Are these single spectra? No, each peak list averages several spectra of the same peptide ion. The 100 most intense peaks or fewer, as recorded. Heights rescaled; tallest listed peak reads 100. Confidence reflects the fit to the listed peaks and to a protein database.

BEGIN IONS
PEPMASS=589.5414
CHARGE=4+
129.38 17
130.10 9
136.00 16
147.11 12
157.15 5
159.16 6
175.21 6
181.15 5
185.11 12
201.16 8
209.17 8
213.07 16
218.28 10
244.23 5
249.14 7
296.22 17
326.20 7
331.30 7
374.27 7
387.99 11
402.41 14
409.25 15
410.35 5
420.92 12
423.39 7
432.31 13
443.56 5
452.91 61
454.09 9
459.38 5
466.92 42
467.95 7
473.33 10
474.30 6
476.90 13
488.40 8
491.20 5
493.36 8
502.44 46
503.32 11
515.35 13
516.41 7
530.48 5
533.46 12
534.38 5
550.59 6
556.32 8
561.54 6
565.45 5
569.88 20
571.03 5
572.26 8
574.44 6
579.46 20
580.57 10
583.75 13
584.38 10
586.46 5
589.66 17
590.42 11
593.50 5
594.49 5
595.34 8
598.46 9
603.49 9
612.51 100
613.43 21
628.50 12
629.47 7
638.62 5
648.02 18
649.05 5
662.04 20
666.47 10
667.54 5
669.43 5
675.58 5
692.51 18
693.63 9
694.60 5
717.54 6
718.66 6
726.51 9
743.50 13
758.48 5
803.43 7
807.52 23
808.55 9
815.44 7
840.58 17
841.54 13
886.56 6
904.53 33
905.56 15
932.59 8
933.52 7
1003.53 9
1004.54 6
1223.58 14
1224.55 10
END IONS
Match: TGHLWAHEAYGVEPDIM[Oxidation]TLAK
Posterior probability: 0.99
Explained intensity: 52%; Bond coverage: 17 of 20
Fragment annotation:
136.00 → immonium Y
147.11 → y1
201.16 → y2-NH3
218.28 → y2
296.22 → b3
331.30 → y3
402.41 → b7^2
409.25 → b4
410.35 → b4 iso1
432.31 → y4
452.91 → y8^2
466.92 → b8^2
502.44 → b9^2
579.46 → y5
583.75 → b10^2
603.49 → b11-H2O^2
612.51 → b11^2
662.04 → b12^2
666.47 → b6
667.54 → b6 iso1
692.51 → y6
693.63 → y6 iso1
726.51 → b13^2
803.43 → b7
807.52 → y7
808.55 → y7 iso1
886.56 → y8-H2O
904.53 → y8
905.56 → y8 iso1
932.59 → b8
1003.53 → b9
1004.54 → b9 iso1
1223.58 → b11
1224.55 → b11 iso1

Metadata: Species: Zea mays. Fragmentation technique: HCD. Expect fragment mass errors of up to 0.5 m/z.